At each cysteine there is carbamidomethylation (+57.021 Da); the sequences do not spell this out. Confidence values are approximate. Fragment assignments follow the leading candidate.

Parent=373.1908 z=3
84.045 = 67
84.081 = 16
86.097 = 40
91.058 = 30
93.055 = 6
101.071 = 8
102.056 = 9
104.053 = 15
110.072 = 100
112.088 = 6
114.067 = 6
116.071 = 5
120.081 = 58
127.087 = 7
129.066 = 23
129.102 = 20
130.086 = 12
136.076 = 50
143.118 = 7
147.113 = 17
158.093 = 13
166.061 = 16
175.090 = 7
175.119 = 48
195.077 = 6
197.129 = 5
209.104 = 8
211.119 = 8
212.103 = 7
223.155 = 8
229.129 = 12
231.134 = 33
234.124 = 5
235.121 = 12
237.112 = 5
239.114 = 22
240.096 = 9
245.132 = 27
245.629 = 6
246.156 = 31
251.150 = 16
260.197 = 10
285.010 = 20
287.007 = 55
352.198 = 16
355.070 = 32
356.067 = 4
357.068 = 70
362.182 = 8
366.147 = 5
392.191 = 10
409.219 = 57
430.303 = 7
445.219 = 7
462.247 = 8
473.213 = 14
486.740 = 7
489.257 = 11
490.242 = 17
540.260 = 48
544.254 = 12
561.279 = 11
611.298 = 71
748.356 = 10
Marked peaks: 84.045 [imm(Q-NH3)], 86.097 [imm(L/I)], 101.071 [a1], 104.053 [imm(M)], 110.072 [imm(H)], 112.088 [imm(R-NH3)], 136.076 [imm(Y)], 158.093 [y1-NH3], 175.119 [y1], 209.104 [int(HA)], 223.155 [int(LH-CO)], 229.129 [a2], 239.114 [b2-H2O], 240.096 [b2-NH3], 245.132 [b4-H2O++], 246.156 [y2], 251.150 [int(LH)], 352.198 [b3-H2O], 366.147 [int(AMY)], 392.191 [y3-NH3], 409.219 [y3], 486.740 [y8-NH3++], 489.257 [b4-H2O], 490.242 [b4-NH3], 540.260 [y4], 561.279 [b5-NH3], 611.298 [y5], 748.356 [y6]
Best match: QQLHAMYAR
Confidence: high
Mods: none
Elemental formula: C48H76N16O13S
Precursor mass error: +0.6 ppm
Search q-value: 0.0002
From protein: Pyruvate kinase (DPMN_181123, A0A9D4I507)
Observed mass: 1116.551 Da

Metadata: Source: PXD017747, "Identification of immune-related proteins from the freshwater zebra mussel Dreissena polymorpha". The specimen is from Dreissena polymorpha. Protein digestion was performed with trypsin. The mass spectrometer used for acquisition was Q Exactive HF.